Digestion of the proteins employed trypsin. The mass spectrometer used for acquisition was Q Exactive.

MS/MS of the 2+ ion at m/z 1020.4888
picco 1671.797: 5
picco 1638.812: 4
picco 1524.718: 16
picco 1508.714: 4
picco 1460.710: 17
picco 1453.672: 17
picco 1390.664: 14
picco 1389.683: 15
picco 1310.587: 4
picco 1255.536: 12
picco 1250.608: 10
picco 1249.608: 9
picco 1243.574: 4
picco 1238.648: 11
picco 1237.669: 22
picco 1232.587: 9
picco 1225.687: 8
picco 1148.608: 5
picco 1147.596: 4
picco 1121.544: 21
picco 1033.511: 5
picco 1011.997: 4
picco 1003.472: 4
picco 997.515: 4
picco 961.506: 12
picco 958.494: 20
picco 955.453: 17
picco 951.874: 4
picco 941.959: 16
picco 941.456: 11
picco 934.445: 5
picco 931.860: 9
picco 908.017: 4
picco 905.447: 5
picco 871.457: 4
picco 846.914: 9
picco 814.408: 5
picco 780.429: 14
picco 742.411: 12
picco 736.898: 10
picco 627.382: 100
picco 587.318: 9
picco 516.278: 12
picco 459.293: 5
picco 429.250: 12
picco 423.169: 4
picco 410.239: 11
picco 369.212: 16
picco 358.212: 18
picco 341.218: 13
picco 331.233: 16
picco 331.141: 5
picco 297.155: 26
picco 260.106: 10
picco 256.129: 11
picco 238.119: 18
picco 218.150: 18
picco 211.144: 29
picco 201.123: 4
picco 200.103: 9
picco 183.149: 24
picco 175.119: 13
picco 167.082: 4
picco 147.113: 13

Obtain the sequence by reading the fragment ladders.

The precursor at m/z 1020.4888, charge 2+, has a neutral mass of 2038.963 Da.

y ladder from the C-terminus, baseline water + proton = 19.018:
y1 147.113: +128.095 = K
y2 218.150: +71.037 = A
y3 331.233: +113.083 = L/I
y4 459.293: +128.060 = Q
y6 627.382: +168.089 = a gap consistent with A + P
y7 742.411: +115.029 = D
y8 871.457: +129.046 = E
y9 958.494: +87.037 = S
y10 1121.544: +163.050 = Y
y11 1249.608: +128.064 = Q
y13 1453.672: +204.064 = a gap consistent with C + T, or G + M(+15.99)
y14 1524.718: +71.046 = A
Subtract the last y ion from the whole peptide (MH+): 515.25 = an unresolved gap

From a start of one proton (1.007), the b ions read from the N-terminal end:
b ion 256.129: +255.122 = an unresolved gap
b ion 369.212: +113.083 = L/I
b ion 516.278: +147.066 = F
b ion 587.318: +71.040 = A

The steps fix [gap 255.122]LFA[gap 204.064]QYSED[gap 168.089]QLAK, where a mass stands for residues that they leave open. Any L could be I.

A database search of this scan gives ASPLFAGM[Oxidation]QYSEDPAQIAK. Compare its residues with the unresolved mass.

ASP weighs 255.122, for the gap of 255.122.
GM[Oxidation] weighs 204.057, for the gap of 204.064.
PA weighs 168.090, for the gap of 168.089.
The whole peptide comes to 2038.967 Da, against 2038.963 measured.

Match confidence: 99%
Fragment ions: {"y6": 627.382, "internal PL": 211.144, "internal PAQ": 297.155, "internal PL-CO": 183.149, "y10": 1121.544, "y9": 958.494, "b3-H2O": 238.119, "y2": 218.150, "internal PLF": 358.212, "y13": 1453.672, "y14-CH4SO": 1460.710, "y17^2 M+1": 941.959, "b4": 369.212, "y14": 1524.718, "y3": 331.233, "y1": 147.113, "a4": 341.218, "internal PLFA": 429.250, "b5": 516.278, "y7": 742.411, "internal PAQI": 410.239, "y17^2": 941.456, "b3": 256.129, "y11 M+1": 1250.608, "b6": 587.318, "internal AQ": 200.103, "y11-NH3": 1232.587, "y11": 1249.608, "y4": 459.293, "y2-NH3": 201.123, "y8": 871.457, "internal FAGM[Oxidation]": 423.169}